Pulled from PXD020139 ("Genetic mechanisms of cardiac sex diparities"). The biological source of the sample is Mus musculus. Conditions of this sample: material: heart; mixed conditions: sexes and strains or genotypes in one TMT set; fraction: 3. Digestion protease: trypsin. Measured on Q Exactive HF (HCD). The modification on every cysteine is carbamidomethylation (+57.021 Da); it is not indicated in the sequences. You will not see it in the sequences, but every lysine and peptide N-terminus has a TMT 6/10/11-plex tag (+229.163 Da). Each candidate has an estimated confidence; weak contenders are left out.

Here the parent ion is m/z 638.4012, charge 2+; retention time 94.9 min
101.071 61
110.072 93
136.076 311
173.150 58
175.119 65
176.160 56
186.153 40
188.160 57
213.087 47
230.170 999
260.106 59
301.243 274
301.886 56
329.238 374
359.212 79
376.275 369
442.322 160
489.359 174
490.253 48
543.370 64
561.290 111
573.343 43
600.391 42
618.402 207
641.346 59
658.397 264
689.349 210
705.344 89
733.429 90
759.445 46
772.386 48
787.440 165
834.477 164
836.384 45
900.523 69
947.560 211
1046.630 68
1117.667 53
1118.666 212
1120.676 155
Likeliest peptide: VLTDELK, 99%
Elemental formula: C52[13C]8H104N10[15N]2O17
Precursor mass error: +2.1 ppm
Explained intensity: 63%
Bond coverage: 6 of 6
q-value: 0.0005
Species: Mus musculus
Precursor neutral mass: 1274.788 Da
Order not fixed by the main ion series: none
Fragment ions:
tag ion 230.170
a1 301.243
b1 329.238
y1 376.275
b2 442.322
y2 489.359
b3 543.370
y3-H2O 600.391
y3 618.402
b4 658.397
y4 733.429
a5 759.445
b5 787.440
y5 834.477
b6 900.523
y6 947.560